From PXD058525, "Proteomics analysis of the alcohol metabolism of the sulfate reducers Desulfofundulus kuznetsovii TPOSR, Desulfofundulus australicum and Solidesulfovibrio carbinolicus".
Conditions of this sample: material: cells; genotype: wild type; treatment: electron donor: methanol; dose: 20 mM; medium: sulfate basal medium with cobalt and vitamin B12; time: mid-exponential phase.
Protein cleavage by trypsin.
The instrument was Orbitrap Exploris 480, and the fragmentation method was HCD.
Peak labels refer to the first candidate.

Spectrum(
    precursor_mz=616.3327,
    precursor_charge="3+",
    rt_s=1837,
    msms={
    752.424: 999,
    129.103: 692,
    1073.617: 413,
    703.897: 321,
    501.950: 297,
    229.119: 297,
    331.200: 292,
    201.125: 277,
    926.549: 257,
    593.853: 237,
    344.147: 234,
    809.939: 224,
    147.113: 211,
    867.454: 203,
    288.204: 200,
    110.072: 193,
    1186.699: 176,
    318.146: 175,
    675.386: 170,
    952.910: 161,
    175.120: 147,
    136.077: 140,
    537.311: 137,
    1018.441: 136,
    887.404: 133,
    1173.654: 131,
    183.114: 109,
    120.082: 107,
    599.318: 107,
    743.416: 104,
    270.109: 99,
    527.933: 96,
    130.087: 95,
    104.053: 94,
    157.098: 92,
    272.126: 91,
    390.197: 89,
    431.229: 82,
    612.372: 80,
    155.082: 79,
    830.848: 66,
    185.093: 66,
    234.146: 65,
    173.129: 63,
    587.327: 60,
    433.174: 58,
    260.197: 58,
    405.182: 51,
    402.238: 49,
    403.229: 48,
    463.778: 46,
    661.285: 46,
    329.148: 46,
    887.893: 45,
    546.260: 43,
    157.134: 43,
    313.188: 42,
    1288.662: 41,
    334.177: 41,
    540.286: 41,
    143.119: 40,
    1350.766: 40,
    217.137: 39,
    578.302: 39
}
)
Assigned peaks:
m/z 147.11: y1+ +K
m/z 234.15: y2+ +S
m/z 331.20: y3+ +P
m/z 402.24: y4+ +A
m/z 612.37: y6+ +PL
m/z 926.55: y9+ +GTR
m/z 463.78: y9++
m/z 1073.62: y10+ +F
m/z 537.31: y10++
m/z 1186.70: y11+ +L
m/z 593.85: y11++
m/z 675.39: y12++ +Y
m/z 703.90: y13++ +G
m/z 752.42: y14++ +P
m/z 501.95: y14+++
m/z 809.94: y15++ +D
m/z 867.45: y16++ +D
m/z 229.12: b2+ +LD
m/z 344.15: b3+ +D
m/z 661.29: b6+ +PGY
m/z 129.10: y1-H2O+
m/z 130.09: y1-NH3+
m/z 313.19: y3-H2O+
m/z 157.10: y3-H2O++
m/z 743.42: y14-H2O++
m/z 201.13: a2+
m/z 155.08: int PG
m/z 185.09: int PS
m/z 270.11: int DPG
m/z 318.15: int PGY
m/z 334.18: int GYL
m/z 431.23: int PGYL
m/z 433.17: int DPGY
m/z 578.30: int PGYLF
m/z 120.08: F immonium
m/z 136.08: Y immonium
First choice: LDDPGYLFGTRPLAPSK
Estimated confidence: very strong, 99%
Mods: none
Molecular formula: C85H131N21O25
Precursor error: +7.4 ppm
Explained intensity: 74%
Bonds covered: 13 of 16
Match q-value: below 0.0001
Source protein: 3D domain-containing protein (C3Y92_13685, A0A4P6HMF0)
Neutral mass: 1845.976 Da
Stretches of unproven order: G9-R11, P12-L13